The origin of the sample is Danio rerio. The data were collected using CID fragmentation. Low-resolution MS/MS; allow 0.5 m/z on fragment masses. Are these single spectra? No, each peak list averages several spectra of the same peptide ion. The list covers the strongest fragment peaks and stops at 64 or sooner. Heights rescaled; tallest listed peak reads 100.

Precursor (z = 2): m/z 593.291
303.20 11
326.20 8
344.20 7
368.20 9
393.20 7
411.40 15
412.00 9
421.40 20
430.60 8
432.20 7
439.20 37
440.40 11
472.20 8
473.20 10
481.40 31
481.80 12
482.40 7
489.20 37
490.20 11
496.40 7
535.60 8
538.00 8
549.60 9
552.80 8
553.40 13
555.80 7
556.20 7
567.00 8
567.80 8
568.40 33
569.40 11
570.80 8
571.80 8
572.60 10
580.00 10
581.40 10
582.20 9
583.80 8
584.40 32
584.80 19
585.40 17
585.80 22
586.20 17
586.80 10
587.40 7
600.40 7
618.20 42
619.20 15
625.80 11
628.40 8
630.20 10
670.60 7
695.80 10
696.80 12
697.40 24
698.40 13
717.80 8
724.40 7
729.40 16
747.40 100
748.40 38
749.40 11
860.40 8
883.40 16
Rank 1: Q(-17.03)ITIEEGEQR, 0.99
Elemental formula: C49H80N14O20
Calculated monoisotopic mass: 1184.5673 Da
Bond coverage: 8 of 9
Peak labels: y2 at 303.20 | y3 at 432.20 | y4 at 489.20 | y5 at 618.20 | y6 at 747.40 | y7 at 860.40 | y8²⁺ at 481.40 | y9²⁺ at 538.00 | b3 at 326.20 | b4 at 439.20 | b5 at 568.40 | b6 at 697.40 | b8 at 883.40 | y5-H2O at 600.40 | parent-H2O²⁺ at 584.40 | b4 M+1 at 440.40 | y4 M+1 at 490.20 | b5 M+1 at 569.40 | y5 M+1 at 619.20 | b6 M+1 at 698.40 | y6 M+1 at 748.40